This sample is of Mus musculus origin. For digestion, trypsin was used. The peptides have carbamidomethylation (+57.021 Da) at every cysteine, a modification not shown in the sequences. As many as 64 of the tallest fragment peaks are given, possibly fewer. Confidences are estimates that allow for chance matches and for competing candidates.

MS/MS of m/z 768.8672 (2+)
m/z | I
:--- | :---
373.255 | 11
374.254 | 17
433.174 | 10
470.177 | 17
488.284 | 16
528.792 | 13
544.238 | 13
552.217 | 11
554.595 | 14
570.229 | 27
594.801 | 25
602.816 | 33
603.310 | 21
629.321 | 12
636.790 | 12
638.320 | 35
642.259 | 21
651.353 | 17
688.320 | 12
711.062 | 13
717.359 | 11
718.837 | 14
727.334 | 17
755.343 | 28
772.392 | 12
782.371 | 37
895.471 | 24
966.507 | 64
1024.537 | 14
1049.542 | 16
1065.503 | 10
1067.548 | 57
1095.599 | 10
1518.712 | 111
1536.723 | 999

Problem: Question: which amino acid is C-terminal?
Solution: R (arginine).

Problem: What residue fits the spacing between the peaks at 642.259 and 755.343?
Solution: The difference is 113.084, which corresponds to leucine or isoleucine (L/I), residue mass 113.084.

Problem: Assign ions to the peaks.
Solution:
373.26  y3 +VVR
488.28  y4 +D
651.35  y5 +Y
895.47  y7 +IM
966.51  y8 +A
1067.55  y9 +T
602.82  y10(2+) +H
638.32  y11(2+) +A
470.18  b4
642.26  b6 +TA
755.34  b7 +I
1049.54  y9-H2O
629.32  y11-H2O(2+)
1536.72  p

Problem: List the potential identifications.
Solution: TCAHTAIMYDVVR (prob. 0.99)

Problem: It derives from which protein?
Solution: Cilia- and flagella-associated protein 251 (Cfap251, E9Q743), residues 426 to 438.

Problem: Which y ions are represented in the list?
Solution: y3, y4, y5, y7, y8, y9, y10 and y11.

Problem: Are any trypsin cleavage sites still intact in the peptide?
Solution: Missed sites: 0.